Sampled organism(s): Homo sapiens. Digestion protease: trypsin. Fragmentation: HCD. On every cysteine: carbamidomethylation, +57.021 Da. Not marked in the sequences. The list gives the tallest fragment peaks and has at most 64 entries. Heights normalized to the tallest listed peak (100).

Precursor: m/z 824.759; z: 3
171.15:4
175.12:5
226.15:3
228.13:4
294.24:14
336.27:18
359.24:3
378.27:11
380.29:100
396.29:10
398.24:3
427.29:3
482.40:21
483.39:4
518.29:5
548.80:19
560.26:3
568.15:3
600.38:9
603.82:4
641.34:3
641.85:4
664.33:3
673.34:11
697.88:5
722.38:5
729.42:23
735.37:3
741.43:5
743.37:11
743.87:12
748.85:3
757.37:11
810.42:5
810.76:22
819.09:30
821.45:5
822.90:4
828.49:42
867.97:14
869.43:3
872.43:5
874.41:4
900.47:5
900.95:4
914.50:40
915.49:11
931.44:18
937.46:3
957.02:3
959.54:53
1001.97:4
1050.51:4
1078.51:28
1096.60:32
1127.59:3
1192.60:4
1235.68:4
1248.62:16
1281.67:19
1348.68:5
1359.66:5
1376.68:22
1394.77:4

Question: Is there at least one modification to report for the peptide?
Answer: Yes, the peptide carries carbamylation on the N-terminus.

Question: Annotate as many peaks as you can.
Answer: 175.12 [y1 +R], 359.24 [y3 +LA], 600.38 [y5 +QL], 729.42 [y6 +E], 828.49 [y7 +V], 959.54 [y8 +M], 1096.60 [y9 +H], 548.80 [y9^2], 1281.67 [y11 +GQ], 641.34 [y11^2], 1394.77 [y12 +L], 697.88 [y12^2], 900.47 [y17^2], 957.02 [y18^2 +I], 560.26 [b4], 673.34 [b5 +I], 874.41 [b8 +GGS], 931.44 [b9 +G], 1078.51 [b10 +F], 1248.62 [b12 +LG], 1376.68 [b13 +Q], 757.37 [b14^2 +H], 822.90 [b15^2 +M], 872.43 [b16^2 +V], 603.82 [y10-H2O^2], 1359.66 [b13-NH3], 748.85 [b14-NH3^2], 1050.51 [a10], 1348.68 [a13], 819.09 [p-NH3^3], 228.13 [IGG internal]

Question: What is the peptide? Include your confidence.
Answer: [+43.0058]-RCTVIGGSGFLGQHMVEQLLAR (prob. 99%)

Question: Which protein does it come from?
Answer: Sterol-4-alpha-carboxylate 3-dehydrogenase, decarboxylating (NSDHL, Q15738), residues 39 to 60.

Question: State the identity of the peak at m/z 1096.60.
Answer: m/z 1096.60 is y9: the last 9 residues (HMVEQLLAR), charge 1+.

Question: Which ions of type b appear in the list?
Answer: b4, b5, b8, b9, b10, b12, b13, b14, b15 and b16.

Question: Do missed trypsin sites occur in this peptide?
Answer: 1 found, after R1.